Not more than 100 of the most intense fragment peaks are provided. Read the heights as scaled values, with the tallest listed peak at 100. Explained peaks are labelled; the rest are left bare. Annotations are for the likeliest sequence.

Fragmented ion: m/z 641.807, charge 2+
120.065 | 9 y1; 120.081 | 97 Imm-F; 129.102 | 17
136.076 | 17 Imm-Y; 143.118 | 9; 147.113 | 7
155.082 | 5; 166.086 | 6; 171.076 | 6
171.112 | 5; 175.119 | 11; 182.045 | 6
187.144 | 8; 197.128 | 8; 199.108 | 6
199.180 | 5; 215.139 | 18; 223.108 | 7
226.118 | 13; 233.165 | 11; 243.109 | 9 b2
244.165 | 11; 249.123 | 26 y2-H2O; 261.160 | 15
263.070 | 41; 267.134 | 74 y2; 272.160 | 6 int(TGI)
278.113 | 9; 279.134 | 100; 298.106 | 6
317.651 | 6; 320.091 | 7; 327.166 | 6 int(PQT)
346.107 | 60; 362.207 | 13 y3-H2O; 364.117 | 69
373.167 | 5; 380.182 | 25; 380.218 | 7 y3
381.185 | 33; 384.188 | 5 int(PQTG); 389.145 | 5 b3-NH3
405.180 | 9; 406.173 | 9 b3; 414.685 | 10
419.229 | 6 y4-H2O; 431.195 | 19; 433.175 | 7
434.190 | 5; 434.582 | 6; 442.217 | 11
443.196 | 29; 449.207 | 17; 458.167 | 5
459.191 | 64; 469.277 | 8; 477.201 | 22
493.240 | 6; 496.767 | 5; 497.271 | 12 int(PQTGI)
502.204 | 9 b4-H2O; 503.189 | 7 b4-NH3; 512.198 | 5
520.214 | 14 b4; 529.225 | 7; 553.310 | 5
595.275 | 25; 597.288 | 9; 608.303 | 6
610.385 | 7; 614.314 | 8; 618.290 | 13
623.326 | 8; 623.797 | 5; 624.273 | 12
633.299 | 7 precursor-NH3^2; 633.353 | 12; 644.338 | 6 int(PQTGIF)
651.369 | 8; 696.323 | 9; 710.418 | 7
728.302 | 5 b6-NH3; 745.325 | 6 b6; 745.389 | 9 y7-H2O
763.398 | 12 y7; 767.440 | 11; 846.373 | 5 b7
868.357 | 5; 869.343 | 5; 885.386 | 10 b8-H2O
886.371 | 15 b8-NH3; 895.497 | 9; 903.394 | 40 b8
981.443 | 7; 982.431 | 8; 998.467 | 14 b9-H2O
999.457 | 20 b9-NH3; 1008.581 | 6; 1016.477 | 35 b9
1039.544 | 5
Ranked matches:
#1 QNYNPQTGIFT, 99%
Modified residues: none; Monoisotopic mass: 1281.5990 Da; Explained intensity: 35%; Backbone bonds with an ion: 8 of 10; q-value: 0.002; Protein: Collagen alpha-1(VIII) chain (COL8A1, P27658); Protein positions: 644-654; Precursor neutral mass: 1281.599 Da; Specificity: one end was not made by the enzyme

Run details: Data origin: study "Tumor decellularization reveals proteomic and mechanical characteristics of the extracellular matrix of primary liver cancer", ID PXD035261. The sample analysed here came from Homo sapiens. Digestion was done with trypsin. Spectra from Orbitrap Fusion Lumos, fragmentation method HCD.